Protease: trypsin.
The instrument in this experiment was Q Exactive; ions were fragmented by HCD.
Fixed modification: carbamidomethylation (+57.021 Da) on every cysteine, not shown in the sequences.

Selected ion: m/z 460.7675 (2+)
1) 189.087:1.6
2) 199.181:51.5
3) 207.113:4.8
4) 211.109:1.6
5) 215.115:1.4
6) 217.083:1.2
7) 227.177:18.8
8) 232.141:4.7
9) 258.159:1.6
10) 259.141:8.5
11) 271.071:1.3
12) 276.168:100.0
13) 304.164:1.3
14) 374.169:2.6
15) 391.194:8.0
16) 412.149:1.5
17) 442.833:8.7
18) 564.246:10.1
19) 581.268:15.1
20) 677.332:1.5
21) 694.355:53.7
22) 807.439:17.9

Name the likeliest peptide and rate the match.
1. ILLW[Trp->Kynurenin]DTR (confidence 90%)

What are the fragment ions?
189.09 = internal DT-CO; 199.18 = a2; 217.08 = internal DT; 227.18 = b2; 258.16 = y2-H2O; 259.14 = y2-NH3; 276.17 = y2; 304.16 = internal LW[Trp->Kynurenin]; 374.17 = y3-NH3; 391.19 = y3; 564.25 = y4-NH3; 581.27 = y4; 677.33 = y5-NH3; 694.36 = y5; 807.44 = y6

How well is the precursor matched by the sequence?
The calculated m/z is 460.7636, so the error is +8.4 ppm.